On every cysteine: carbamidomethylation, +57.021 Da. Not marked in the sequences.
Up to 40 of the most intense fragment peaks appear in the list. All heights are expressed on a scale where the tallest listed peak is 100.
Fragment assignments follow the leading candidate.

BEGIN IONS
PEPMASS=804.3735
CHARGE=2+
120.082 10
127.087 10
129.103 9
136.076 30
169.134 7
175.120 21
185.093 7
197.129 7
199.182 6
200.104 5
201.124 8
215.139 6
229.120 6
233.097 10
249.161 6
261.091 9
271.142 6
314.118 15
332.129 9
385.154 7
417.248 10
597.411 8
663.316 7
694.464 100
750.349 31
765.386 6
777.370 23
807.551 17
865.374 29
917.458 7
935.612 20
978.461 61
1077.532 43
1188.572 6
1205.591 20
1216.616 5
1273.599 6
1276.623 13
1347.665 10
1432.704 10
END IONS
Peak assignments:
978.46 → y8
1077.53 → y9
750.35 → y6
865.37 → y7
175.12 → y1
1205.59 → y10
314.12 → b3-18
1276.62 → y11
233.10 → a2
1347.67 → y12
417.25 → y3
261.09 → b2
332.13 → b3
201.12 → internal LD-28
663.32 → y5
385.15 → b4-18
1188.57 → y10-17
271.14 → internal AAQ
229.12 → internal LD
200.10 → internal AQ
Putative IDs:
  EMAAQVLDSMDLER: 99%
Molecular formula: C65H110N18O25S2 | Calculated monoisotopic mass: 1606.7331 Da | Precursor mass error: -0.4 ppm | Explained intensity: 52% | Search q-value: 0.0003 | Organism: Enterobacter cloacae

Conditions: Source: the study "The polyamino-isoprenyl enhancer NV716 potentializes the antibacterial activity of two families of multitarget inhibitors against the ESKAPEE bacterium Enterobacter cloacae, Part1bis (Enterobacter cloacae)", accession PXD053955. Species: Enterobacter cloacae. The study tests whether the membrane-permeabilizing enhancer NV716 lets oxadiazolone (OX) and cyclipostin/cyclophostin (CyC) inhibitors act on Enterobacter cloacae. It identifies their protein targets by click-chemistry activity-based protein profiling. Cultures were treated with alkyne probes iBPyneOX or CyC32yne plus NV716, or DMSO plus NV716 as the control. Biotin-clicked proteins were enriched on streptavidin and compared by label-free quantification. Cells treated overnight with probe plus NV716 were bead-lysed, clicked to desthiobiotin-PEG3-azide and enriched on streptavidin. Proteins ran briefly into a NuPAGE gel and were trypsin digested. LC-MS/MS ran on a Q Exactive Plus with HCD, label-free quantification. Recorded for this sample: strain: ATCC 23355; material: cell lysate; extract: streptavidin enrichment of click-labelled proteins. Cleavage enzyme: trypsin. MS/MS acquired on Q Exactive Plus. Processing: isotope clusters collapsed and converted to charge 1; other peaks left as measured.